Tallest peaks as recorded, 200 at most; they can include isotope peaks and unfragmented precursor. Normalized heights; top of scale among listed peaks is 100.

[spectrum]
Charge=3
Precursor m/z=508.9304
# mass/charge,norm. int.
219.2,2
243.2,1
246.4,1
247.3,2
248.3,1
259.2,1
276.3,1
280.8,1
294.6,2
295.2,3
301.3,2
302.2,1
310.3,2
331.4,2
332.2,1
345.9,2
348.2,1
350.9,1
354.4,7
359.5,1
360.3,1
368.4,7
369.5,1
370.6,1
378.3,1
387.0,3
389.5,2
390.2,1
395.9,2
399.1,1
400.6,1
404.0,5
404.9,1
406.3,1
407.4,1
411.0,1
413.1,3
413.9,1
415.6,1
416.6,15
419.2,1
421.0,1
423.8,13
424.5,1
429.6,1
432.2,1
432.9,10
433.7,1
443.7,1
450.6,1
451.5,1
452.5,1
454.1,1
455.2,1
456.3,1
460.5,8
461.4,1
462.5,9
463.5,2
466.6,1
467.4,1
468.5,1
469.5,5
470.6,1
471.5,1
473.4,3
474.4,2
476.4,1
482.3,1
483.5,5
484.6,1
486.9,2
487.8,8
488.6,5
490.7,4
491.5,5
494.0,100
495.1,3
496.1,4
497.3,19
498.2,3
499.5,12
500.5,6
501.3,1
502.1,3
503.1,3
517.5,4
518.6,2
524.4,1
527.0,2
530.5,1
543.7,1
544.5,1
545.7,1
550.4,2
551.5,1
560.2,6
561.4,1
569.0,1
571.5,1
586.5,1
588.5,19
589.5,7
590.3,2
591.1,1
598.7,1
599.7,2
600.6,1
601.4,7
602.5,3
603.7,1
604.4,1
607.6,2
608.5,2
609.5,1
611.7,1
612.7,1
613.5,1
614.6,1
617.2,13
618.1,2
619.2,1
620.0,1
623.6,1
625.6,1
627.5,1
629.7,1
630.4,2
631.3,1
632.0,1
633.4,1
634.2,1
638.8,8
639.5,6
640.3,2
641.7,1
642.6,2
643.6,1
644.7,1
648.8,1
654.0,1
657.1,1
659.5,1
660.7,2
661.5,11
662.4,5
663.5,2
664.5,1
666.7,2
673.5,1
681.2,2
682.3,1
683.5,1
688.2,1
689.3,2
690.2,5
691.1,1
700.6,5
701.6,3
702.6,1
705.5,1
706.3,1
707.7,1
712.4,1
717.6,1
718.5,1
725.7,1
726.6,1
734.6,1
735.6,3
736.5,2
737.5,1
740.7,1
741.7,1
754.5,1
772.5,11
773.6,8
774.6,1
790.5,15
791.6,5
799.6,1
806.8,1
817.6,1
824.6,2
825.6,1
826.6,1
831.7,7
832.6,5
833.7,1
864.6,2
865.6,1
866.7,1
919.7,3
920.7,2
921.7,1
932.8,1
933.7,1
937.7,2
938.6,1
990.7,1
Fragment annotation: 473.4 y3 +YYK, 661.5 y5 +TS, 790.5 y6 +E, 469.5 y7(2+) +F, 517.5 b4, 588.5 b5 +A, 735.6 b6 +F, 368.4 b6(2+), 864.6 b7 +E, 432.9 b7(2+), 483.5 b8(2+) +T, 608.5 b10(2+) +SY, 772.5 y6-H2O, 499.5 b4-H2O, 423.8 b7-H2O(2+), 518.6 b4 13C, 589.5 b5 13C, 662.4 y5 13C, 736.5 b6 13C, 791.6 y6 13C, 865.6 b7 13C
First choice: KIFQAFETSYYK
Reliability: 0.99
Precursor error: +2.2 ppm
Intensity explained: 24%
Bond coverage: 7 of 11
Protein: ATP synthase delta chain, chloroplastic (SELMODRAFT_159770, D8SZW1)
Residues: 151-162
Observed mass: 1523.769 Da
Stretches of unproven order: K1-Q4, Y11-K12

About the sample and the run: The sample was sourced from Selaginella moellendorffii. Recorded for this sample: run type: fraction series; material: green tissue; extract: native protein extract, size exclusion chromatography; fraction: SEC fraction 05. Proteins were digested with trypsin. The instrument was Orbitrap Fusion Lumos. Low-resolution MS/MS; allow 0.5 m/z on fragment masses.